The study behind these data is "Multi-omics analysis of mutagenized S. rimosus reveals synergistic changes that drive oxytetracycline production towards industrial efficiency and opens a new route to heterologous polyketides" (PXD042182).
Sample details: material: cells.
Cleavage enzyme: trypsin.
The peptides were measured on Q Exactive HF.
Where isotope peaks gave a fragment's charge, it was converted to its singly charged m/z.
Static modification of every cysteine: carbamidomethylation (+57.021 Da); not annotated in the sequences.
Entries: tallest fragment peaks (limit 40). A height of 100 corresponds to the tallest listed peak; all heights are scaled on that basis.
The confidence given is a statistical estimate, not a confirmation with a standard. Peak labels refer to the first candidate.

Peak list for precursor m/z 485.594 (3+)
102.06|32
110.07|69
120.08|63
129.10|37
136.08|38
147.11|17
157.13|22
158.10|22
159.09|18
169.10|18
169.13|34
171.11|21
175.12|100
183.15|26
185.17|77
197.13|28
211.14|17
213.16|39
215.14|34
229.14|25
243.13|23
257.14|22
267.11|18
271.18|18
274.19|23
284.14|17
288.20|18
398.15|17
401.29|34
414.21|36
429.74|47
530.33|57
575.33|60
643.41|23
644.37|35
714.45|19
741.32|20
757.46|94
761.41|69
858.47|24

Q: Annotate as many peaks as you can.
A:
- y1 +R, 175.12
- y2 +I, 288.20
- y3 +I, 401.29
- y4 +E, 530.33
- y5 +L, 643.41
- y6 +A, 714.45
- b2 +HE, 267.11
- b3 +M, 398.15
- b6 +LTE, 741.32
- imm. E, 102.06
- imm. H, 110.07

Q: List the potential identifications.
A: HEMLTEALEIIR (prob. 0.99)